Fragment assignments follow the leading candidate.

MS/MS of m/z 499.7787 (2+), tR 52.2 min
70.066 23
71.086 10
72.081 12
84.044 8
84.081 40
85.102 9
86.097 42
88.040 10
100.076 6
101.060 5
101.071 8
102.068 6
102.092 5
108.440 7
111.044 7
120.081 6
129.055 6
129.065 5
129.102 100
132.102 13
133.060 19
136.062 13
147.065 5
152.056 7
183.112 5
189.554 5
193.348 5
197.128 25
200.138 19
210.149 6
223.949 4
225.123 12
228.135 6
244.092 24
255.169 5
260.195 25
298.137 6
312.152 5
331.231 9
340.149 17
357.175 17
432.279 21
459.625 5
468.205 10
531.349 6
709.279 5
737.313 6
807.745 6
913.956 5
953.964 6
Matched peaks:
72.081 V immonium
84.044 a1
84.081 K-NH3 immonium
86.097 L/I immonium
88.040 D immonium
101.071 Q immonium
132.102 y1
197.128 a2
225.123 b2
260.195 y2
312.152 a3
331.231 y3
340.149 b3
357.175 int LDQ
432.279 y4
468.205 b4
531.349 y5
Shortlist:
- [-17.0265]-QLDQVTAKL - 0.99
Elemental formula: C44H75N11O15
Calculated mass: 997.5444 Da
Precursor mass error: -1.6 ppm
Matched intensity: 44%
Bond coverage: 7 of 8
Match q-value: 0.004
Residues whose order the peaks leave open: Q1-L2

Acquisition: The sample analysed here came from Homo sapiens. Recorded for this sample: material: kidney tumour tissue; clinical group: renal cell carcinoma; extract: HLA class I immunopeptides (W6/32 immunoprecipitation); fraction: 5. These peptides were analyzed without prior protease digestion. What were the spectra measured on? Q Exactive HF.